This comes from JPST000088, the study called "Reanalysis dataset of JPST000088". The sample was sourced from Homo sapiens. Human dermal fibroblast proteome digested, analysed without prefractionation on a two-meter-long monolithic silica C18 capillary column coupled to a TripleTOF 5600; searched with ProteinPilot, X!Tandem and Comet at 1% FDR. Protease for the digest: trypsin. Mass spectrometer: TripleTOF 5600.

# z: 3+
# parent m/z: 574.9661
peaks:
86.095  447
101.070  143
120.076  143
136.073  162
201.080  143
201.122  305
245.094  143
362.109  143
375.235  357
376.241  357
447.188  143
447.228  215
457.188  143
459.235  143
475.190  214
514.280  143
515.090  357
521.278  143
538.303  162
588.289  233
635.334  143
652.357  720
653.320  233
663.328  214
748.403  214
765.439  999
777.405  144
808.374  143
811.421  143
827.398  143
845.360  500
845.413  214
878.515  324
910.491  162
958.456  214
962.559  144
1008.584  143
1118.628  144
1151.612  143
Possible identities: {"LDMDIQEILNYISR": "90%"}
Formula: C75H123N19O25S; Theoretical neutral mass: 1721.8658 Da; Bonds covered: 6 of 13; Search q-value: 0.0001; Stretches of unproven order: L1-D4, I5-E7, I12-R14
Interpreted peaks: 375.24 -> y3, 538.30 -> y4, 652.36 -> y5, 765.44 -> y6, 878.52 -> y7, 475.19 -> b4, 845.36 -> b7, 958.46 -> b8, 521.28 -> y4-NH3, 748.40 -> y6-NH3, 201.12 -> a2, 86.10 -> Imm-L/I, 136.07 -> Imm-Y